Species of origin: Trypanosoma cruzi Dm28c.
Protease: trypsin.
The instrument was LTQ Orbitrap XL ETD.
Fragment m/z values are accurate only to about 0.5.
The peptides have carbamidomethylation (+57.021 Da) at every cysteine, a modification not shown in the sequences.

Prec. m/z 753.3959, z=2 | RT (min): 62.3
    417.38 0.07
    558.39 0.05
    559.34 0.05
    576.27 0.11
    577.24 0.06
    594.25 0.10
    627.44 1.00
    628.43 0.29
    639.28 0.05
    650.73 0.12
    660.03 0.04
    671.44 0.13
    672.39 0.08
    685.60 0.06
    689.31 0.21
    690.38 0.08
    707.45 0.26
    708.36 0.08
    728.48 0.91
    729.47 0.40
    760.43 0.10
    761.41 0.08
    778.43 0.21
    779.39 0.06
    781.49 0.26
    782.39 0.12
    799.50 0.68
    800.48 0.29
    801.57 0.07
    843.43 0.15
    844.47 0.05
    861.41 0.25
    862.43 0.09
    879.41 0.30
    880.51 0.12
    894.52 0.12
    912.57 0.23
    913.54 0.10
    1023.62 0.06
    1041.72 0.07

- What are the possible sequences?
  1. STFEELATPLLER (prob. 0.99)

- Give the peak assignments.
  417.38 = y3, 627.44 = y5, 728.48 = y6, 799.50 = y7, 912.57 = y8, 1041.72 = y9, 594.25 = b5, 707.45 = b6, 778.43 = b7, 879.41 = b8, 781.49 = y7-H2O, 894.52 = y8-H2O, 1023.62 = y9-H2O, 576.27 = b5-H2O, 689.31 = b6-H2O, 760.43 = b7-H2O, 861.41 = b8-H2O, 628.43 = y5 iso1, 708.36 = b6 iso1, 729.47 = y6 iso1, 779.39 = b7 iso1, 782.39 = y7-H2O iso1, 800.48 = y7 iso1, 862.43 = b8-H2O iso1, 880.51 = b8 iso1, 913.54 = y8 iso1

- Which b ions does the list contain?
  b5, b6, b7 and b8.